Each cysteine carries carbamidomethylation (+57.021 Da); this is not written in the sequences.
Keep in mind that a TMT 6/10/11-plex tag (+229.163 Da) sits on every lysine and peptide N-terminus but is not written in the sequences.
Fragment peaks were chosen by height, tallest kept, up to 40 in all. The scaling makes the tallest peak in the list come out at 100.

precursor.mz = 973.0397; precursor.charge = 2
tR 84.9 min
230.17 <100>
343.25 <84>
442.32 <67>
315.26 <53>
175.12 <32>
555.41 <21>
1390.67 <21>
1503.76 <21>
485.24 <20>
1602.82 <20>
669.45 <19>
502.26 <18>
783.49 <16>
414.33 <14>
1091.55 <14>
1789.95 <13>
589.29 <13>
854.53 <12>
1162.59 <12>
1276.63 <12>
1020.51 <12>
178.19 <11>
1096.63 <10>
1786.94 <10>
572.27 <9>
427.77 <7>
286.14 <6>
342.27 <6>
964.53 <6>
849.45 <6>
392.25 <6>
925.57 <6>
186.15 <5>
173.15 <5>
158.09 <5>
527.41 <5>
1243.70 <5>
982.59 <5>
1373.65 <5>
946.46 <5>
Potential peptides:
1) IVINNAAGNFISPTER, confident, 99%
Modifications: only the fixed ones
Elemental formula: C83[13C]4H142N23[15N]O26
Precursor mass error: +0.9 ppm
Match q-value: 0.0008
From protein: 2,4-dienoyl-CoA reductase [(3E)-enoyl-CoA-producing], mitochondrial (DECR1, Q16698)
Organism: Homo sapiens
Measured neutral mass: 1944.065 Da
Specificity: one end was not made by the enzyme
Assignments:
230.17 <100> = intact tag
343.25 <84> = b1
442.32 <67> = b2
315.26 <53> = a1
175.12 <32> = y1
555.41 <21> = b3
1390.67 <21> = y13
1503.76 <21> = y14
485.24 <20> = y4-17
1602.82 <20> = y15
669.45 <19> = b4
502.26 <18> = y4
783.49 <16> = b5
414.33 <14> = a2
1091.55 <14> = y10
1789.95 <13> = unassigned
589.29 <13> = y5
854.53 <12> = b6
1162.59 <12> = y11
1276.63 <12> = y12
1020.51 <12> = y9
178.19 <11> = unassigned
1096.63 <10> = b9
1786.94 <10> = unassigned
572.27 <9> = y5-17
427.77 <7> = unassigned
286.14 <6> = internal-SPT
342.27 <6> = unassigned
964.53 <6> = p-17(2+)
849.45 <6> = y7
392.25 <6> = unassigned
925.57 <6> = b7
186.15 <5> = unassigned
173.15 <5> = unassigned
158.09 <5> = y1-17
527.41 <5> = a3
1243.70 <5> = b10
982.59 <5> = b8
1373.65 <5> = y13-17
946.46 <5> = y8-17

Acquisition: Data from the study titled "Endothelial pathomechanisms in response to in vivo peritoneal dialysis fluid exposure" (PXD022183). The biological source of the sample is Homo sapiens. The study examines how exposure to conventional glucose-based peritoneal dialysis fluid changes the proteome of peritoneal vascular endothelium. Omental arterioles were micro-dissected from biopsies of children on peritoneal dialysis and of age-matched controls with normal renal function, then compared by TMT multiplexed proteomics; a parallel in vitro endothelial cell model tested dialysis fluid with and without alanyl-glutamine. The peptides come from proteins digested with trypsin. Instrument: Q Exactive (fragmentation by HCD).